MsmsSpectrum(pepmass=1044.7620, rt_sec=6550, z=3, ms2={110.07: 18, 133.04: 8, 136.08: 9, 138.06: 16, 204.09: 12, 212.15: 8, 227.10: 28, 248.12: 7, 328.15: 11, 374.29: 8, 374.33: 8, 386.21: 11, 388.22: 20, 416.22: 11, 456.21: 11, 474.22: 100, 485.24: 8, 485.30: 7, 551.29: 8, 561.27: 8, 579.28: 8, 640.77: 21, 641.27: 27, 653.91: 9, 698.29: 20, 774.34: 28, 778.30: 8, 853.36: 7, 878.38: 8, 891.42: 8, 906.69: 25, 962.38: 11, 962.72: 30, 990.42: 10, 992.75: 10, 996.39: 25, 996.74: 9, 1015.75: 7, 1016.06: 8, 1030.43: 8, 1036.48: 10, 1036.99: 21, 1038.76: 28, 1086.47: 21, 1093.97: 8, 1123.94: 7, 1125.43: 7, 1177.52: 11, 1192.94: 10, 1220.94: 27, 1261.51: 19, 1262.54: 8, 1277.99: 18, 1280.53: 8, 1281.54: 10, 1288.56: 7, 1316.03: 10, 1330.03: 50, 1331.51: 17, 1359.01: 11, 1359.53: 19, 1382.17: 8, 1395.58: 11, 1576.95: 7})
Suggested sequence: TGSGLYLGHC(+57.02)ELC(+57.02)EC(+57.02)N(+0.98)GHSDLC(+57.02)HPETGA
Est. probability: 0.90
Monoisotopic mass: 3131.2478 Da; Intensity explained: 54%; Backbone bonds with an ion: 11 of 27; Taxon: Homo sapiens; Precursor neutral mass: 3131.264 Da
Assignments: 110.07: H immonium, 133.04: C(cam) immonium, 136.08: Y immonium, 227.10: int(PE), 248.12: y3, 328.15: int(PET), 388.22: a5, 416.22: b5, 456.21: y5-H2O, 474.22: y5, 551.29: a6, 561.27: b6-H2O, 579.28: b6, 640.77: y12^2, 641.27: y12^2 iso1, 698.29: y13^2, 778.30: y14^2, 1038.76: parent-H2O^3, 1086.47: y10, 1123.94: y19^2, 1220.94: y21^2, 1261.51: b22^2, 1262.54: y12-H2O, 1280.53: y12, 1281.54: y12 iso1, 1330.03: b23^2, 1359.01: y23^2, 1395.58: y13

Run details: Derived from Homo sapiens. Fragmentation technique: HCD.